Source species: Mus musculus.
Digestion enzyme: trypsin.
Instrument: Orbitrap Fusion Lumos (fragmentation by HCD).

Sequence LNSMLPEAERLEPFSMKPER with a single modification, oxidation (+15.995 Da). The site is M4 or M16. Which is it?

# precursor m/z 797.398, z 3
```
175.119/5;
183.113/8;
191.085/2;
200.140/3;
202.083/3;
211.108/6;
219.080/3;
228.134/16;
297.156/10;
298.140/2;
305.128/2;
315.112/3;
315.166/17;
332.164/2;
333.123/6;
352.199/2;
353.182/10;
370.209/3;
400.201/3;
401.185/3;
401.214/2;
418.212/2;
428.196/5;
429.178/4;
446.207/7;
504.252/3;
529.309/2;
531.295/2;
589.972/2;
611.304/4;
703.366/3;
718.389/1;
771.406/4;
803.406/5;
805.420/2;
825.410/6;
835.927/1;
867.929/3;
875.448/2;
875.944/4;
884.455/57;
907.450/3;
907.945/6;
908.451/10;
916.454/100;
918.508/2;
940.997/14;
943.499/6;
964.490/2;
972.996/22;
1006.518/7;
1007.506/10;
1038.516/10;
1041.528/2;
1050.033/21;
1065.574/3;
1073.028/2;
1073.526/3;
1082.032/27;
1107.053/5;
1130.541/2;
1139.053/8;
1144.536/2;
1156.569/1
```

The answer is M16, corresponding to LNSMLPEAERLEPFSM(ox)KPER. The evidence from y15^2+ at 916.454, y16^2+ at 972.996 and y8 at 1007.506 fits M16 and not M4.

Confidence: near certain, 99%
Ion assignments: 175.119: y1, 191.085: internal SM-28, 200.140: a2, 202.083: internal NS, 211.108: b2-17, 219.080: internal SM, 228.134: b2, 297.156: b3-18, 298.140: b3-17, 315.112: internal NSM-18, 315.166: b3, 332.164: internal SML, 333.123: internal NSM, 401.214: y3, 418.212: a4, 428.196: b4-18, 429.178: b4-17, 446.207: b4, 504.252: y8^2+, 529.309: y4, 703.366: y11^2+, 771.406: y13-64^2+, 803.406: y13^2+, 835.927: y14-64^2+, 867.929: y14^2+, 884.455: y15-64^2+, 907.450: y15-18^2+, 907.945: y15-17^2+, 908.451: y15-17^2+ isotope, 916.454: y15^2+, 940.997: y16-64^2+, 943.499: y8-64, 964.490: y16-17^2+, 972.996: y16^2+, 1006.518: y17-64^2+, 1007.506: y8, 1038.516: y17^2+, 1050.033: y18-64^2+, 1073.028: y18-18^2+, 1073.526: y18-17^2+, 1082.032: y18^2+, 1107.053: y19-64^2+, 1130.541: y19-17^2+, 1139.053: y19^2+